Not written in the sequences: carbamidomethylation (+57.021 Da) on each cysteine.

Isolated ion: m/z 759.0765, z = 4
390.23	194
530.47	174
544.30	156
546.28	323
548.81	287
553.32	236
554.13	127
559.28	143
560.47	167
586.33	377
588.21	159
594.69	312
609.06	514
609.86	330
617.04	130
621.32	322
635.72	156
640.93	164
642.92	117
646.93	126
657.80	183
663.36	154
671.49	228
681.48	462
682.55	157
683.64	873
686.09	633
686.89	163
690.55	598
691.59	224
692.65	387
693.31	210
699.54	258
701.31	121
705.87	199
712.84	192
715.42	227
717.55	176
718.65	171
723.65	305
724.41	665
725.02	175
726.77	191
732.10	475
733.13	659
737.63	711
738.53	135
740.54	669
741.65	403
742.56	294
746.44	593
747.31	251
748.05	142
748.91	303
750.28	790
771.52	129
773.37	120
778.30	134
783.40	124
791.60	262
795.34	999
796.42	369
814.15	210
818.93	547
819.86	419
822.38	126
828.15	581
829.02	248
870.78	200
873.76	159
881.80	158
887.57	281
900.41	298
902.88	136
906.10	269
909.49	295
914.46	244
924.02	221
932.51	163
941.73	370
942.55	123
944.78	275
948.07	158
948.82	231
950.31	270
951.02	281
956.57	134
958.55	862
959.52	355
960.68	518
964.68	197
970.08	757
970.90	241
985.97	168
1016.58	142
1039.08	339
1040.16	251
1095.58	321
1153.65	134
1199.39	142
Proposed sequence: CDNCRRPGAEPGHEGSTGHYNQYSQR
Probability: 99%
PTMs: only the fixed ones; Chemical formula: C121H181N45O44S2; Monoisotopic mass: 3032.2750 Da; Error: +0.6 ppm; Matched intensity: 24%; Bonds covered: 11 of 25
Fragment matches: 390.23 = y3 or b3; 553.32 = y4; 594.69 = b16(3+); 609.06 = b10(2+); 681.48 = y5; 682.55 = y5+i; 686.09 = b12(2+); 795.34 = y6; 796.42 = y6+i; 818.93 = b14(2+); 909.49 = y16(2+); 941.73 = b17(2+); 958.55 = y7; 970.08 = b18(2+); 1016.58 = b8; 1095.58 = y8

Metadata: Source species: Canis lupus familiaris. The sample: strain: MDCK; material: extracellular vesicles from conditioned medium; medium: MEM with 5% exosome-depleted FBS; extract: ultracentrifugation pellet, tryptic digest. The protease used was trypsin. The experiment used LTQ Orbitrap Elite as its mass spectrometer. Expect fragment mass errors of up to 0.5 m/z.